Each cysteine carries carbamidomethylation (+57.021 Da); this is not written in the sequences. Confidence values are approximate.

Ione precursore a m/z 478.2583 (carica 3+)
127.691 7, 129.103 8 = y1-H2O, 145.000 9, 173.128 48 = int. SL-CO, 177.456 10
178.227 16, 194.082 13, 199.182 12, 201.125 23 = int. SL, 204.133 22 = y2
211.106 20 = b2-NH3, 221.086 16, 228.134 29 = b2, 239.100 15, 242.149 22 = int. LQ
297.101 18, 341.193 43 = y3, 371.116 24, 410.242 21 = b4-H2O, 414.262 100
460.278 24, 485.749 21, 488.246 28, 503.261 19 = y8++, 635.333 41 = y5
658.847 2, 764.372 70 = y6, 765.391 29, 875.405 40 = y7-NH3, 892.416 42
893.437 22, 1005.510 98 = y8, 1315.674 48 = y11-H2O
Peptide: VQSLLQEFFHGK, probability 99%
Modifications: none
Error: +1.4 ppm
Share of listed intensity explained: 57%
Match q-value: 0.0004

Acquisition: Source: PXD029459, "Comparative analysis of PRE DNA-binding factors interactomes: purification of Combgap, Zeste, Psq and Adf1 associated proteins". Sample from Drosophila melanogaster. Sample details: strain: S2 cells; material: nuclear extract; extract: immunoprecipitation eluate. Digested with trypsin. The spectra were recorded on Orbitrap Fusion Lumos.